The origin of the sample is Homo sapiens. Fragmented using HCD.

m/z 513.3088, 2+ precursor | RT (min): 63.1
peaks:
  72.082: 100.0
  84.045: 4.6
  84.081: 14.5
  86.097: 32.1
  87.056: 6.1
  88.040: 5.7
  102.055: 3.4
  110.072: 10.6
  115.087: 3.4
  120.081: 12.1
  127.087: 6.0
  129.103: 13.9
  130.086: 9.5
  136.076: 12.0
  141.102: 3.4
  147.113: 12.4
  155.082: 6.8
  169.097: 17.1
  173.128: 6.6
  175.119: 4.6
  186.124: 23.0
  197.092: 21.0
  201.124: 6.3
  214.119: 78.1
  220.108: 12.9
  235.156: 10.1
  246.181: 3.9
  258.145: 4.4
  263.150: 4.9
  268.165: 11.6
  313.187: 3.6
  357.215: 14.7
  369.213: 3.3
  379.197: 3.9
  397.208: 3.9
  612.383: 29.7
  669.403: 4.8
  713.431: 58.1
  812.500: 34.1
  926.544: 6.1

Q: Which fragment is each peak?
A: 357.22 = y4 | 612.38 = y6 | 713.43 = y7 | 812.50 = y8 | 926.54 = y9 | 214.12 = b2 | 313.19 = b3 | 669.40 = b6 | 197.09 = b2-NH3 | 397.21 = b4-NH3 | 186.12 = a2 | 127.09 = internal PG-CO | 155.08 = internal PG | 173.13 = internal VT-CO | 201.12 = internal VT | 268.17 = internal PGL | 72.08 = imm. V | 86.10 = imm. L/I | 87.06 = imm. N

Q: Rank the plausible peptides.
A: VNVTVRPGLA - secure, 99%

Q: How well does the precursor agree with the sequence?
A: The theoretical value, m/z 513.3087, yields a relative error of +0.1 ppm.

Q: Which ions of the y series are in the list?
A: y4, y6, y7, y8 and y9.

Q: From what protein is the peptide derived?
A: D-dopachrome decarboxylase (DDT, P30046), residues 38 to 47; the same sequence is also encoded elsewhere (other genes: 1).